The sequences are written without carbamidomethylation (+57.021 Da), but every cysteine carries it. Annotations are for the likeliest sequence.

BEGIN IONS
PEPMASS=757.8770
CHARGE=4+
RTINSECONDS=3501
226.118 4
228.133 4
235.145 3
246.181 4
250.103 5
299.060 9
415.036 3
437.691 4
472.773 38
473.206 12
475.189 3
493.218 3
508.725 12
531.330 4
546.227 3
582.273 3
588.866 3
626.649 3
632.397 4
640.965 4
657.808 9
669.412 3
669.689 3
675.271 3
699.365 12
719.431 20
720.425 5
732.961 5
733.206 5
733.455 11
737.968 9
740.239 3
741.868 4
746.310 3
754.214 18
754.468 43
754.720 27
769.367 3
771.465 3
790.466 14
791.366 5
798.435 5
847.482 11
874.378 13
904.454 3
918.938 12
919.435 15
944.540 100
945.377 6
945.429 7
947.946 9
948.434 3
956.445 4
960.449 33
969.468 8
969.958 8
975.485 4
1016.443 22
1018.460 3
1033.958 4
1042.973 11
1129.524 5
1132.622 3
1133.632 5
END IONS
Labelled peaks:
| m/z | ion |
|---|---|
| 246.181 | y(2)+ +VK |
| 632.397 | y(6)+ |
| 719.431 | y(7)+ +S |
| 790.466 | y(8)+ +A |
| 847.482 | y(9)+ +G |
| 944.540 | y(10)+ +P |
| 472.773 | y(10)++ |
| 475.189 | b(4)+ |
| 546.227 | b(5)+ +A |
| 675.271 | b(6)+ +E |
| 746.310 | b(7)+ +A |
| 874.378 | b(8)+ +Q |
| 437.691 | b(8)++ |
| 473.206 | b(9)++ +A |
| 1016.443 | b(10)+ +A |
| 508.725 | b(10)++ |
| 1129.524 | b(11)+ +I |
| 657.808 | b(13)++ +NA |
| 918.938 | b(18)++ |
| 969.468 | b(19)++ +T |
| 1042.973 | b(20)++ +M(+15.99) |
| 960.449 | b(19)-H2O++ |
| 1033.958 | b(20)-H2O++ |
| 226.118 | int. PGA |
| 228.133 | int. IN |
| 919.435 | b(18)++ iso1 |
Interpretation: YSSHAEAQAAINALHGSQTM(+15.99)PGASSSLVVK
Estimated confidence: 0.99
Other possibilities: none found
Error: +2.3 ppm; Share of listed intensity explained: 59%; Cleavages seen: 17 of 29; Protein: CUGBP Elav-like family member 4 (CELF4, Q9BZC1)

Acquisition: Source organism: Homo sapiens. The sample: method: Orbitrap Fusion Lumos, label-free. For digestion, trypsin was used. Fragmentation mode: HCD.